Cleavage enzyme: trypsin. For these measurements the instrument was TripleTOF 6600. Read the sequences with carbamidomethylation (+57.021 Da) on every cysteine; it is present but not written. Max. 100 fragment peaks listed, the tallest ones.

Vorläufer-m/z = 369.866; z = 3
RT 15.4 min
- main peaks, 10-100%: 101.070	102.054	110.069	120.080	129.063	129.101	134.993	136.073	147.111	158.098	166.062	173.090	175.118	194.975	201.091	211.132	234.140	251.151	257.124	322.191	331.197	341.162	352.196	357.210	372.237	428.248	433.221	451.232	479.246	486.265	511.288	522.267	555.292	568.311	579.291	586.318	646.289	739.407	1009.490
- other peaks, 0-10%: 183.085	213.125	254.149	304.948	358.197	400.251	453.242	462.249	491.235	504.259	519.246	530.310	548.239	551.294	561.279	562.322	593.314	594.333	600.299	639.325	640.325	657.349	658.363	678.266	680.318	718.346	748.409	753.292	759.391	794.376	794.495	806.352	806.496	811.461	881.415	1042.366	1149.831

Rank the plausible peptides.
1) KVEATGAEFR, probability 99%

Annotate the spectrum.
immonium E = 102.054; immonium F = 120.080; AT internal = 173.090; y1 = 175.118; y2 = 322.191; b3 = 357.210; a4 = 400.251; b4 = 428.248; y3-H2O = 433.221; y3 = 451.232; y4-H2O = 504.259; b5-H2O = 511.288; y4 = 522.267; y5-H2O = 561.279; b6-H2O = 568.311; y5 = 579.291; b6 = 586.318; b7-NH3 = 640.325; b7 = 657.349